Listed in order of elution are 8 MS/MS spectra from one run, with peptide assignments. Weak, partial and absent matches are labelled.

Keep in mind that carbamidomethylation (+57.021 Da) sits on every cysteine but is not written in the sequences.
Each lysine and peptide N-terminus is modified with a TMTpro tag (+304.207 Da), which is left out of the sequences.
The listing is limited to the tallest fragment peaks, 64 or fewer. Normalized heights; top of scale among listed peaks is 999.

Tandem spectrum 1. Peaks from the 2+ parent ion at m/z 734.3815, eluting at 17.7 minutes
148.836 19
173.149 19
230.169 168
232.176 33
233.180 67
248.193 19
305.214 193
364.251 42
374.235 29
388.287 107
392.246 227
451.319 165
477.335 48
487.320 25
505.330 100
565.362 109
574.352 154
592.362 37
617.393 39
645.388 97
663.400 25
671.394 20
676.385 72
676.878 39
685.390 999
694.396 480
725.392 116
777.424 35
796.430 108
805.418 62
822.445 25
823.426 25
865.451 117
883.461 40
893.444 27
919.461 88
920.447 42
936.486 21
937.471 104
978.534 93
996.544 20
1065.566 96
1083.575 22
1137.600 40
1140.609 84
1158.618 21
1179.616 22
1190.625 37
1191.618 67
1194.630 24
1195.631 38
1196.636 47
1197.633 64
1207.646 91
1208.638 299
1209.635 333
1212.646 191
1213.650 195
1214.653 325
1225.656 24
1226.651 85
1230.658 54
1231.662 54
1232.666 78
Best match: SLS(ph)ACNK, confident, 99%
Bond coverage: 6 of 6; Protein: Rho GTPase-activating protein 7 (DLC1, Q96QB1); Precursor neutral mass: 1466.748 Da
Peak labels: {"y1 +K": 451.319, "y2 +N": 565.362, "y3 +C": 725.392, "y4 +A": 796.430, "b1 +S": 392.246, "b2 +L": 505.330, "y5-H3PO4": 865.451, "y6-H3PO4": 978.534, "b2-H2O": 487.320, "b3-H3PO4": 574.352, "b4-H3PO4": 645.388, "b5-H3PO4": 805.418, "b6-H3PO4": 919.461, "a1": 364.251, "a2": 477.335, "prec-H3PO4^2+": 685.390, "whole tag": 305.214}

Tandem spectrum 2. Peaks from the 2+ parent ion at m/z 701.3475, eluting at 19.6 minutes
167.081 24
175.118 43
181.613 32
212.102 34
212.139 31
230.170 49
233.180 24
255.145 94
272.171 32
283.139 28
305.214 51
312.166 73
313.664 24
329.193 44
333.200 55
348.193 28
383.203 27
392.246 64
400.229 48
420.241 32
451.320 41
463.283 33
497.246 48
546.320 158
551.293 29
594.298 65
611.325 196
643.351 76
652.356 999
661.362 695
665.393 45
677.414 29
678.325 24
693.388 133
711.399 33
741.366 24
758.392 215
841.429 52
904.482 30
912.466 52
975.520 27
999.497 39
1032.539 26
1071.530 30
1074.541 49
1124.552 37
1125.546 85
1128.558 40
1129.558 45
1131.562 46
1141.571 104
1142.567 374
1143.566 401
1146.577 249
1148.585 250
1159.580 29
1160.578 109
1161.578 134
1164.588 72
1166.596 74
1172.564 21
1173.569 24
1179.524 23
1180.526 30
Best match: SAT(ph)FPNAGPR, confident, 99%
Bond coverage: 8 of 9; Protein: Ras-specific guanine nucleotide-releasing factor RalGPS2 (RALGPS2, Q86X27); Precursor neutral mass: 1400.680 Da
Peak labels: {"y1 +R": 175.118, "y2 +P": 272.171, "y3 +G": 329.193, "y4 +A": 400.229, "y6 +PN": 611.325, "y7 +F": 758.392, "b1 +S": 392.246, "b2 +A": 463.283, "y2-NH3": 255.145, "y3-NH3": 312.166, "y4-NH3": 383.203, "y5-NH3": 497.246, "y6-NH3": 594.298, "y7-NH3": 741.366, "y8-H3PO4": 841.429, "y9-H3PO4": 912.466, "b3-H3PO4": 546.320, "b4-H3PO4": 693.388, "b6-H3PO4": 904.482, "b7-H3PO4": 975.520, "b8-H3PO4": 1032.539, "prec-H3PO4^2+": 652.356, "internal PN": 212.102, "internal PNA": 283.139, "whole tag": 305.214}

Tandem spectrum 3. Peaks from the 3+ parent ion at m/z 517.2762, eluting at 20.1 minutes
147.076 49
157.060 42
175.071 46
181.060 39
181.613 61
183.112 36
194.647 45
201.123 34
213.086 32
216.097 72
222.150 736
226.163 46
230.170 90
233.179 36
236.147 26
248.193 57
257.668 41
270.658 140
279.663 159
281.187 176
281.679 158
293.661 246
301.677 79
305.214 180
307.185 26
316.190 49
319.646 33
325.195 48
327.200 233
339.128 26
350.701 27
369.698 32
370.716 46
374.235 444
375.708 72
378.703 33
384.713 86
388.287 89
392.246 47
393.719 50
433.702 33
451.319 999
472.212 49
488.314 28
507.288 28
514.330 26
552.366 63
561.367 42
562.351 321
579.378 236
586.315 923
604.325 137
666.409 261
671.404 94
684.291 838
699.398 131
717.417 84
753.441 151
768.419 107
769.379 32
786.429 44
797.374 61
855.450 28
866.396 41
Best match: S(ph)PDLSSQK, confident, 99%
Bond coverage: 6 of 7; Protein: 1-phosphatidylinositol 3-phosphate 5-kinase (PIKFYVE, Q9Y2I7); Precursor neutral mass: 1548.807 Da
Peak labels: {"y1 +K": 451.319, "y1^2+": 226.163, "y2 +Q": 579.378, "y3 +S": 666.409, "y4 +S": 753.441, "b1 +S(ph)": 472.212, "b3 +PD": 684.291, "b4 +L": 797.374, "y2-H2O": 561.367, "y2-NH3": 562.351, "y2-NH3^2+": 281.679, "y3-NH3^2+": 325.195, "b3-H3PO4": 586.315, "b4-H3PO4": 699.398, "b5-H3PO4": 786.429, "b5-H2O": 866.396, "a4": 769.379, "internal SS-CO": 147.076, "internal SS-H2O": 157.060, "internal SS": 175.071, "internal LS-H2O": 183.112, "internal LS": 201.123, "internal PD": 213.086, "internal SQ": 216.097, "whole tag": 305.214}

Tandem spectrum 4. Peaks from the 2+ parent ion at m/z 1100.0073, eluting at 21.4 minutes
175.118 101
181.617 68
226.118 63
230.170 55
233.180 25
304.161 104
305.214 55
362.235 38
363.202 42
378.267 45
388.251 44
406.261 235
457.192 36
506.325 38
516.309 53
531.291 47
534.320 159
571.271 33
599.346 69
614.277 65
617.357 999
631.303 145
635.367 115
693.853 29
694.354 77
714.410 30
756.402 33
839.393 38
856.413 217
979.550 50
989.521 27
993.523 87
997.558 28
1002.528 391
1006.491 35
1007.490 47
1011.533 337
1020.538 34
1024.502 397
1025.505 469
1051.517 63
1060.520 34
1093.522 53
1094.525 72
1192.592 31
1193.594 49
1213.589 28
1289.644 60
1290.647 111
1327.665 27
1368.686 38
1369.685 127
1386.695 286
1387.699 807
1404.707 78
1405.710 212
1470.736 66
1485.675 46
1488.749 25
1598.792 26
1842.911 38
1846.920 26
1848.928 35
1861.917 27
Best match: TQT(ph)PPVS(ph)PAPQPTEER, confident, 99%
Bond coverage: 7 of 15; Protein: Src substrate cortactin (CTTN, Q14247); Precursor neutral mass: 2198.000 Da
Peak labels: {"y1 +R": 175.118, "y2 +E": 304.161, "y5 +PTE": 631.303, "y7 +PQ": 856.413, "y9 +PA": 1024.502, "b1 +T": 406.261, "b2 +Q": 534.320, "y5-NH3": 614.277, "y7-NH3": 839.393, "y9-H2O": 1006.491, "y10-H3PO4": 1093.522, "y11-H3PO4": 1192.592, "y12-H3PO4": 1289.644, "y13-H3PO4": 1386.695, "y13-H3PO4^2+": 693.853, "b2-H2O": 516.309, "b3-H3PO4": 617.357, "b4-H3PO4": 714.410, "b11-H3PO4": 1470.736, "a1": 378.267, "a2": 506.325, "internal PQ": 226.118, "internal PTEE": 457.192, "whole tag": 305.214, "y9 isotope": 1025.505, "y10-H3PO4 isotope": 1094.525}

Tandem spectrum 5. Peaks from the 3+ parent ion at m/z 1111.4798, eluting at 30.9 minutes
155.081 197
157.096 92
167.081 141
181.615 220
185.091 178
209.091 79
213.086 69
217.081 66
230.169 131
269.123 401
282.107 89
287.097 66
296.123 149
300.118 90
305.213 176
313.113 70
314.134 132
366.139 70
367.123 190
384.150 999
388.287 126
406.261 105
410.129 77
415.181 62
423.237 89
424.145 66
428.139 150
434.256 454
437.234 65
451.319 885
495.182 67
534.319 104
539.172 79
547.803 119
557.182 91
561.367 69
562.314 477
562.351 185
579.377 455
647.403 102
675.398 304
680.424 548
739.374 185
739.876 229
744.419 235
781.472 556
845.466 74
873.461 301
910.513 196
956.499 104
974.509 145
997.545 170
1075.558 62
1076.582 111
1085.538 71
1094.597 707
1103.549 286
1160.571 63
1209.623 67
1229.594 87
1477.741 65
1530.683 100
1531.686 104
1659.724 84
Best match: EQLS(ph)ETEGS(ph)GEDEPGNDPSETTQK, fairly confident, 95%; alternatively EQLSET(ph)EGS(ph)GEDEPGNDPSETTQK, doubtful, 5%
Bond coverage: 12 of 23; Protein: Ubiquitin carboxyl-terminal hydrolase 4 (USP4, Q13107); Precursor neutral mass: 3331.418 Da
Peak labels for the first candidate: {"y1 +K": 451.319, "y2 +Q": 579.377, "y3 +T": 680.424, "y4 +T": 781.472, "y5 +E": 910.513, "y6 +S": 997.545, "y7 +P": 1094.597, "y7^2+": 547.803, "y8 +D": 1209.623, "y11 +PGN": 1477.741, "y11^2+": 739.374, "b1 +E": 434.256, "b2 +Q": 562.314, "b3 +L": 675.398, "y2-H2O": 561.367, "y2-NH3": 562.351, "y7-H2O": 1076.582, "b4-H3PO4": 744.419, "b5-H3PO4": 873.461, "b6-H3PO4": 974.509, "b7-H3PO4": 1103.549, "b8-H3PO4": 1160.571, "a1": 406.261, "a2": 534.319, "a3": 647.403, "internal PG": 155.081, "internal PS-CO": 157.096, "internal PS-H2O": 167.081, "internal PS": 185.091, "internal DP": 213.086, "internal SE": 217.081, "internal PGN": 269.123, "internal DPS-H2O": 282.107, "internal GND": 287.097, "internal PSE-H2O": 296.123, "internal DPS": 300.118, "internal PSE": 314.134, "internal PGND": 384.150, "internal LS(ph)E": 410.129, "internal PSET": 415.181, "whole tag": 305.213, "y11^2+ isotope": 739.876}

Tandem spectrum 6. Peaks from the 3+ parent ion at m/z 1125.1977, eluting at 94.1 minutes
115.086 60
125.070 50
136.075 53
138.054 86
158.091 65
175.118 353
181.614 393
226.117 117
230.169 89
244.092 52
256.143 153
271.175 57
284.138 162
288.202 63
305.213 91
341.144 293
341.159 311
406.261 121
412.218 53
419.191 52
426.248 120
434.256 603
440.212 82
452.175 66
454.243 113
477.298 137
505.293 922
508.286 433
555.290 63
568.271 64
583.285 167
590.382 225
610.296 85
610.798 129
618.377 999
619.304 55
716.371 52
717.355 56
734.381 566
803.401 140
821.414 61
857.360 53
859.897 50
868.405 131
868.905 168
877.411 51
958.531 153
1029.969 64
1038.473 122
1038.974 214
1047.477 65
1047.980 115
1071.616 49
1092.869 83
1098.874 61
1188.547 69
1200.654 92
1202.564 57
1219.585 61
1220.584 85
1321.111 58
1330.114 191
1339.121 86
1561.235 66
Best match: EALPWGLEPQDVQSSDEMRS(ph)PEGYLR, leaning, 80%; alternatively EALPWGLEPQDVQS(ph)SDEMRSPEGYLR, doubtful, 10%; alternatively EALPWGLEPQDVQSS(ph)DEMRSPEGYLR, doubtful, 5%
Protein: Zinc finger protein 768 (ZNF768, Q9H5H4); Precursor neutral mass: 3372.571 Da
Peak labels for the first candidate: {"y1 +R": 175.118, "y2 +L": 288.202, "y4 +GY": 508.286, "y6 +PE": 734.381, "b1 +E": 434.256, "b2 +A": 505.293, "b3 +L": 618.377, "b6 +PWG": 958.531, "b7 +L": 1071.616, "b8 +E": 1200.654, "y1-NH3": 158.091, "y2-NH3": 271.175, "y6-H2O": 716.371, "y6-NH3": 717.355, "y7-H3PO4": 803.401, "y10-H3PO4": 1219.585, "y10-H3PO4^2+": 610.296, "y15-H3PO4^2+": 868.405, "y18-H3PO4^2+": 1038.473, "a1": 406.261, "a2": 477.298, "a3": 590.382, "internal PQ": 226.117, "internal QD": 244.092, "internal PW-CO": 256.143, "internal PW": 284.138, "internal PQD": 341.144, "internal PWG": 341.159, "internal PQDV": 440.212, "internal LPWG": 454.243, "internal PQDVQ": 568.271, "internal PWGLE": 583.285, "Imm-Y": 136.075, "whole tag": 305.213, "y15-H3PO4^2+ isotope": 868.905, "y18-H3PO4^2+ isotope": 1038.974, "y10-H3PO4 isotope": 1220.584}

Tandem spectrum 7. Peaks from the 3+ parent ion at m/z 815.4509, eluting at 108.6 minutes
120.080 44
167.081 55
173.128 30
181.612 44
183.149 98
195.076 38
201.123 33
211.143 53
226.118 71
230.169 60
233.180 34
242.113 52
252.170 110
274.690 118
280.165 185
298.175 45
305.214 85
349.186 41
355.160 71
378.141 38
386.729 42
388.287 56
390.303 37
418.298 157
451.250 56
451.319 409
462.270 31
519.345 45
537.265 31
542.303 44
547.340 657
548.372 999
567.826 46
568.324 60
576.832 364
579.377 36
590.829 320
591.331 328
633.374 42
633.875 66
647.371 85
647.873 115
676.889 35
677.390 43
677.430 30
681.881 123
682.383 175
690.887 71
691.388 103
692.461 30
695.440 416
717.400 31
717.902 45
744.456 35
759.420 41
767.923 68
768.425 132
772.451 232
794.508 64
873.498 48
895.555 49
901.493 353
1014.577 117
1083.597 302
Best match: LEPQELS(ph)PLSATVFPK, confident, 99%
Bond coverage: 10 of 15; Precursor neutral mass: 2443.331 Da
Peak labels: {"y1 +K": 451.319, "y2 +P": 548.372, "y2^2+": 274.690, "y3 +F": 695.440, "y4 +V": 794.508, "y5 +T": 895.555, "b1 +L": 418.298, "b2 +E": 547.340, "b4 +PQ": 772.451, "b5 +E": 901.493, "b6 +L": 1014.577, "y3-H2O": 677.430, "b7-H3PO4": 1083.597, "a1": 390.303, "a2": 519.345, "a4": 744.456, "a5": 873.498, "internal LS-CO": 173.128, "internal PL-CO": 183.149, "internal LS": 201.123, "internal PL": 211.143, "internal PQ": 226.118, "internal PLS-H2O": 280.165, "internal PLS": 298.175, "internal EPQ": 355.160, "internal LS(ph)P": 378.141, "Imm-F": 120.080, "whole tag": 305.214}

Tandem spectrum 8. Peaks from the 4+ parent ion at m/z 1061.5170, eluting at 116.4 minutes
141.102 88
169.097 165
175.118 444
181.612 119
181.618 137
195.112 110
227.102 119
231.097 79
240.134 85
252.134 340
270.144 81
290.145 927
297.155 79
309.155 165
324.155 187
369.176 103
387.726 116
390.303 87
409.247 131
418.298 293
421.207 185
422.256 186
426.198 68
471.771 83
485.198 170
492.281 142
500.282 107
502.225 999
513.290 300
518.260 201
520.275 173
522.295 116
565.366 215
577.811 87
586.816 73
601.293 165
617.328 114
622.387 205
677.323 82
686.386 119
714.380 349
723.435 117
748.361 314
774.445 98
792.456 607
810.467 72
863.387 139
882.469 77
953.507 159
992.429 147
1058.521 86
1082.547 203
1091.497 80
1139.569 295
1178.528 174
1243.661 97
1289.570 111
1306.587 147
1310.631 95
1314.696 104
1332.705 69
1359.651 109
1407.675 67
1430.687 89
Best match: LFGTS(ph)PATEAAPPPPEPVPAAEGPATVQSVEDFVPDDR, leaning, 80%; alternatively LFGTSPAT(ph)EAAPPPPEPVPAAEGPATVQSVEDFVPDDR, doubtful, 10%
Protein: Rab-like protein 6 (RABL6, Q3YEC7); Precursor neutral mass: 4242.039 Da
Peak labels for the first candidate: {"y1 +R": 175.118, "y2 +D": 290.145, "y4 +PD": 502.225, "y5 +V": 601.293, "y6 +F": 748.361, "y7 +D": 863.387, "y8 +E": 992.429, "y9 +V": 1091.497, "y10 +S": 1178.528, "y11 +Q": 1306.587, "b1 +L": 418.298, "b2 +F": 565.366, "b3 +G": 622.387, "b4 +T": 723.435, "b7 +S(ph)PA": 1058.521, "b10 +TEA": 1359.651, "b11 +A": 1430.687, "y4-NH3": 485.198, "y11-NH3": 1289.570, "b5-H3PO4": 792.456, "b11-H3PO4": 1332.705, "a1": 390.303, "internal PA-CO": 141.102, "internal PA": 169.097, "internal PP": 195.112, "internal PE": 227.102, "internal TE": 231.097, "internal AAP": 240.134, "internal PAT-H2O": 252.134, "internal PAT": 270.144, "internal PPE": 324.155, "internal EAAP": 369.176, "internal PPPE": 421.207, "internal PAAEG": 426.198, "internal PPPPE": 518.260, "internal PPEPV": 520.275, "internal PPPEPV": 617.328}

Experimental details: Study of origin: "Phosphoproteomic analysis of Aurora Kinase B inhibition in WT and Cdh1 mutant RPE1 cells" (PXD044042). Organism: Homo sapiens. Protein digestion was performed with trypsin. The peptide ions were fragmented by HCD; the mass spectrometer was Orbitrap Eclipse.